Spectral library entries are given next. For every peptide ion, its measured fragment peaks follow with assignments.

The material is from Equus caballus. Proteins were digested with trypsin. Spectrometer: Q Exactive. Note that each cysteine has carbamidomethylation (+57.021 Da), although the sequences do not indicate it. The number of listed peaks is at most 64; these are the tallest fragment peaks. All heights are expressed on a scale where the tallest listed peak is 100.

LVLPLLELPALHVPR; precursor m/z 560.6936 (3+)
789.475, 100.0 y7+
185.165, 91.1 a2+
213.160, 74.1 b2+
183.150, 70.6 internal-LP-CO
211.145, 64.8 internal-LP
243.117, 49.3
120.081, 37.7
395.242, 28.1 y7++
175.120, 27.6 y1+
453.272, 25.5 internal-PLLE
272.172, 23.7 y2+
1144.687, 23.3 y10+
508.301, 22.6 y4+
243.134, 22.5 internal-LE
393.163, 20.1
902.560, 19.2 y8+
324.230, 18.6 internal-LPL
1031.603, 18.6 y9+
244.166, 18.2
305.162, 17.4
199.181, 16.5 internal-LL-CO
170.097, 15.1
215.140, 14.9 internal-LE-CO
356.219, 12.5 internal-LLE
110.072, 12.4 imm. H
158.093, 12.1 y1-NH3+
452.282, 11.0 y12+++
163.072, 10.9
227.176, 10.9 internal-LL
203.139, 10.2
254.654, 10.1 y4++
129.103, 10.0
272.160, 9.9
231.098, 9.9
375.153, 9.7
187.072, 9.6
451.784, 8.7 y8++
566.359, 8.7 internal-PLLEL
572.848, 8.3 y10++
274.104, 8.1
136.076, 8.1
692.421, 7.6 y6+
621.383, 7.2 y5+
371.241, 7.0 y3+
518.310, 6.4 internal-PALHV
205.082, 6.3
1257.774, 6.1 y11+
169.097, 5.9 internal-PA
419.241, 5.9 internal-PALH
300.119, 5.7
205.123, 5.3
189.128, 5.3
114.092, 5.1
240.135, 5.1
425.277, 4.8
507.300, 4.8 y9-H2O++
538.363, 4.7
189.087, 4.6
256.094, 4.4
190.099, 4.0
504.244, 3.0
How sure: very high